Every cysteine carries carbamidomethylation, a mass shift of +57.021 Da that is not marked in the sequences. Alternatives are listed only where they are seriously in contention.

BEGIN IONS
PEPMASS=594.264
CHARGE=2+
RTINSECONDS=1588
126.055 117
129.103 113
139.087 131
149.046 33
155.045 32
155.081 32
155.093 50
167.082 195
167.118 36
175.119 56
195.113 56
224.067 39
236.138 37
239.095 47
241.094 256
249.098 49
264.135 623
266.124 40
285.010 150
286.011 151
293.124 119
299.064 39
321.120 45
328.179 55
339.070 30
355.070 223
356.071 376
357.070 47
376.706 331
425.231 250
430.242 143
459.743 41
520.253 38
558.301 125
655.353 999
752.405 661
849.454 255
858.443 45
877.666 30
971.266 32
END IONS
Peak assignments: 175.119 [y1 +R] | 430.242 [y4 +PAS] | 558.301 [y6 +GA] | 655.353 [y7 +P] | 328.179 [y7^2+] | 752.405 [y8 +P] | 376.706 [y8^2+] | 849.454 [y9 +P] | 425.231 [y9^2+] | 339.070 [b3 +NGS(ph)] | 459.743 [y10-98^2+] | 155.045 [b2-17] | 241.094 [b3-98] | 155.081 [int. PG] | 167.118 [int. PP-28] | 195.113 [int. PP]
Candidate: NGS(ph)PPPGAPASR - almost certain
Molecular formula: C46H75N16O19P | Theoretical neutral mass: 1186.5132 Da | Intensity explained: 55% | Bonds covered: 6 of 11 | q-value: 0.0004 | From protein: TSC22 domain family protein 4 (Tsc22d4, Q9EQN3) | Location: 60-71 | Protein's organism: Mus musculus | Observed mass: 1186.513 Da

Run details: Source organism: Mus musculus. CD11b+ bone marrow cells lysed in 8 M urea with phosphatase inhibitors; 110 µg protein trypsin-digested; desalting and TiO2 phosphopeptide enrichment on AssayMAP Bravo; nanoLC (60 min gradient) on Q Exactive Plus, data-dependent top15. Sample details: material: CD11b+ myeloid bone marrow cells; genotype: Ptpn11 D61G heterozygous; time: 2 h; medium: serum-free medium; extract: TiO2-enriched phosphopeptides. The peptides result from digestion with trypsin.